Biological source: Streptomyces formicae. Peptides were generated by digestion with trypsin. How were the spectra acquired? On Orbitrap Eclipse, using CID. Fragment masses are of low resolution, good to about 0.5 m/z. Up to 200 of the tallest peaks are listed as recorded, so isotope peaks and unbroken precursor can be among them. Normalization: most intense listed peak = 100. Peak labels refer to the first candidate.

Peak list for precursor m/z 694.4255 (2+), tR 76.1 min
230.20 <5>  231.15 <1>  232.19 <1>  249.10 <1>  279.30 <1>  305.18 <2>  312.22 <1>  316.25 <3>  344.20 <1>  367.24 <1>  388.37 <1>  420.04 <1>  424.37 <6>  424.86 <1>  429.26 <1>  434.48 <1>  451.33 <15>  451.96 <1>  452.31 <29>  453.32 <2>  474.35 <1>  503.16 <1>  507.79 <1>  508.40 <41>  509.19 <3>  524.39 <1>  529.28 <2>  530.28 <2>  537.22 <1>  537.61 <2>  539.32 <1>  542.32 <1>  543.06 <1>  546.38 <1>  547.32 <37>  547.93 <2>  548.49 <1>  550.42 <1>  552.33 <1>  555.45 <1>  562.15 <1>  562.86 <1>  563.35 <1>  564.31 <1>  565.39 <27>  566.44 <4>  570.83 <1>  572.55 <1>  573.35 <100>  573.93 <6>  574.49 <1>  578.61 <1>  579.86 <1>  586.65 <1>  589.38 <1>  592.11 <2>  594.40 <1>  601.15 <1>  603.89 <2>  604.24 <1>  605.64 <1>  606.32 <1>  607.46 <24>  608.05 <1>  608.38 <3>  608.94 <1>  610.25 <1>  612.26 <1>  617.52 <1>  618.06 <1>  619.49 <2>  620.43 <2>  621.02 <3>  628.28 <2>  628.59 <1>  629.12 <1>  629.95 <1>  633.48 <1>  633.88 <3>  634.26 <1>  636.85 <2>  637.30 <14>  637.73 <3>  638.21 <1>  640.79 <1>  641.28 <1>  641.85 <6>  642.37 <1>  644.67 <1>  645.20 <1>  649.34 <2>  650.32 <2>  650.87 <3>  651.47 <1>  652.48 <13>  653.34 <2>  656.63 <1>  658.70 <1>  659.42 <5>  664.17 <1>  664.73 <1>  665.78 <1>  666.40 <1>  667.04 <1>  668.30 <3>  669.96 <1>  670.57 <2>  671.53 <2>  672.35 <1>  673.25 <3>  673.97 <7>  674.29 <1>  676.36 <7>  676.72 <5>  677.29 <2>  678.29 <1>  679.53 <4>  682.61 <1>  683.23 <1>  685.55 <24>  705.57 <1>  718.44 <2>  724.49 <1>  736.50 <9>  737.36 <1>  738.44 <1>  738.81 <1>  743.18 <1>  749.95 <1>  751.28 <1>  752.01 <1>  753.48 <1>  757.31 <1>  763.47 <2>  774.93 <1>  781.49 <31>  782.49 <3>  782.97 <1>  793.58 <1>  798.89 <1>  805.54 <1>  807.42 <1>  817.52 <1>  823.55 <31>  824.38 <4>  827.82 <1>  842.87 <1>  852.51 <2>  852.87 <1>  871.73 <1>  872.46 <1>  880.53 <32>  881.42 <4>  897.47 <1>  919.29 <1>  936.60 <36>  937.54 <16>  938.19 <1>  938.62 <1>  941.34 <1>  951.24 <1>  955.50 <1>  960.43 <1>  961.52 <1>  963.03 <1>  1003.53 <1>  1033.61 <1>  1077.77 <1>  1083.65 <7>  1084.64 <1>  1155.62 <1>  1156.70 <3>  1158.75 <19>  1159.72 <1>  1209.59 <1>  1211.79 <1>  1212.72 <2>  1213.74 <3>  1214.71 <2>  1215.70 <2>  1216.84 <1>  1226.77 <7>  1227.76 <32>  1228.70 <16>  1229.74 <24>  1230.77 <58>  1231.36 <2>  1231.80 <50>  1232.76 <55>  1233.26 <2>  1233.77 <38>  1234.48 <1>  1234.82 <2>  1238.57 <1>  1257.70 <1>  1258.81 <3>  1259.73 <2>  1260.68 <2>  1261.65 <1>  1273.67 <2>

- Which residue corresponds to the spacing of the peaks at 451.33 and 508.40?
  With a residue mass of 57.02, glycine (G) matches the gap of 57.07.

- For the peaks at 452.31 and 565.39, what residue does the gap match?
  The difference is 113.08, which corresponds to leucine or isoleucine (L/I), residue mass 113.08.

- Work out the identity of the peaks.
  424.37 -> a1, 451.33 -> y1, 452.31 -> b1, 453.32 -> b1 isotope, 508.40 -> y2, 547.32 -> b2-H2O, 565.39 -> b2, 566.44 -> b2 isotope, 607.46 -> y3, 652.48 -> b3, 653.34 -> b3 isotope, 685.55 -> precursor-H2O²⁺, 736.50 -> y4, 737.36 -> y4 isotope, 763.47 -> b4-H2O, 781.49 -> b4, 782.49 -> b4 isotope, 823.55 -> y5, 824.38 -> y5 isotope, 880.53 -> b5, 881.42 -> b5 isotope, 936.60 -> y6

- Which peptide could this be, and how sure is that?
  #1 (tmtpro)-FLSEVGK(tmtpro) (confidence 99%)

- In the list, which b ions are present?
  b1, b2, b3, b4 and b5.

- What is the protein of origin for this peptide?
  Catalase (KY5_5332, A0A291QEX1), residues 84 to 90; the same sequence is also encoded elsewhere (other genes: 1).

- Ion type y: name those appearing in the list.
  y1, y2, y3, y4, y5 and y6.